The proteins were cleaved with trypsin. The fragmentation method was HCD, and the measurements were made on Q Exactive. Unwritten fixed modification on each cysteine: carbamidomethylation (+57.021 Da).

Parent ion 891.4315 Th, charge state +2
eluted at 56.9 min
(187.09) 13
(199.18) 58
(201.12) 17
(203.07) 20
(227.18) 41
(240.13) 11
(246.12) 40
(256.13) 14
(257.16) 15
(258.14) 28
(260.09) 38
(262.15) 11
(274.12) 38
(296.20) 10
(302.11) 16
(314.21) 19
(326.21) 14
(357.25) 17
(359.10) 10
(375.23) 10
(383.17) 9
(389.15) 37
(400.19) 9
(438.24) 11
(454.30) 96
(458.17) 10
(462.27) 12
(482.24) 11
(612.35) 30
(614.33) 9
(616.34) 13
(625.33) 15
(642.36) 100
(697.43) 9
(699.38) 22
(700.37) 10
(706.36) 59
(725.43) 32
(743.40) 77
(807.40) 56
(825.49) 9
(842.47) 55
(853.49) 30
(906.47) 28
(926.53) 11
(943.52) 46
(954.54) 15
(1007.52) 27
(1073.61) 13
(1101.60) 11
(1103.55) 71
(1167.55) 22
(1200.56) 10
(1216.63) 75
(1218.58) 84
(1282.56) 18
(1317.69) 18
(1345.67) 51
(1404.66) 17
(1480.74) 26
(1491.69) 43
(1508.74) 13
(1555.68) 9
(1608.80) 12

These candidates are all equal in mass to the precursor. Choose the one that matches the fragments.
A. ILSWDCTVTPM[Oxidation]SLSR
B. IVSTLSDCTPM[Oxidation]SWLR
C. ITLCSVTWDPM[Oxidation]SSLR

Result: A, ILSWDCTVTPM[Oxidation]SLSR. Tally of matched b and y ions: 11 for A, 0 for B and 3 for C.

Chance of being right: 99%
Ion assignments: y6-CH4SO at 642.36 | y11-CH4SO at 1218.58 | y7-CH4SO at 743.40 | y10-CH4SO at 1103.55 | y6 at 706.36 | a2 at 199.18 | y7 at 807.40 | y8-CH4SO at 842.47 | y9-CH4SO at 943.52 | y13-CH4SO at 1491.69 | b2 at 227.18 | internal SWD at 389.15 | y8 at 906.47 | y9 at 1007.52 | y10 at 1167.55 | b3 at 314.21 | y12-CH4SO at 1404.66 | y4 at 462.27 | y2 at 262.15 | b3-H2O at 296.20 | y3 at 375.23 | y13 at 1555.68